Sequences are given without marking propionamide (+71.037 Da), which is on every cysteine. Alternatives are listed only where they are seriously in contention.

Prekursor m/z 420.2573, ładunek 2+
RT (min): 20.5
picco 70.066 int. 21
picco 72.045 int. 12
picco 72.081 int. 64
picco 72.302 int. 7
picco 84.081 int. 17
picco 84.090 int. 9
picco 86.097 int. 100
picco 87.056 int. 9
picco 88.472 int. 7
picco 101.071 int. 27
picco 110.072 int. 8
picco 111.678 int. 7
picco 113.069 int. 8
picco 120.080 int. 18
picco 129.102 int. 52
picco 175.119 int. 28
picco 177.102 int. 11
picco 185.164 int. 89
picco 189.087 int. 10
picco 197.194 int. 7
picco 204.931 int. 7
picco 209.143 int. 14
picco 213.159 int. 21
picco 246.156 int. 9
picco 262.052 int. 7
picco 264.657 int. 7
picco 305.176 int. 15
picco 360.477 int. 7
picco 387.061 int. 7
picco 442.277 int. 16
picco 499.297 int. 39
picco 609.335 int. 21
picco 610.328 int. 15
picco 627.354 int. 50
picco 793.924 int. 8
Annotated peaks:
175.119,y1 +R
246.156,y2 +A
442.277,y4 +PV
499.297,y5 +G
627.354,y6 +Q
213.159,b2 +VI
610.328,y6-NH3
185.164,a2
70.066,imm P
72.081,imm V
86.097,imm L/I
101.071,imm Q
Suggested sequence: VIQGPVAR, almost certain, 99%
Theoretical neutral mass: 838.5025 Da; Mass error: -2.9 ppm; Bond coverage: 5 of 7; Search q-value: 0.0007; Protein: Zinc finger protein 57 (Zfp57, Q8C6P8); Position in protein: 230-237; Protein's organism: Mus musculus; Precursor neutral mass: 838.500 Da; Residues whose order the peaks leave open: V1-I2, P5-V6

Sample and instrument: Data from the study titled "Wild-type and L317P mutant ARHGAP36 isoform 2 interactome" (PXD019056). Sampled organism(s): Mus musculus. Sample conditions: strain: NIH-3T3; material: fibroblast cells; treatment: retroviral transduction of ARHGAP36-LAP; time: 24 hours after transduction; medium: DMEM with 10% calf serum; extract: LAP tandem affinity purification (anti-GFP and S-protein beads), on-bead digest. Digestion: trypsin.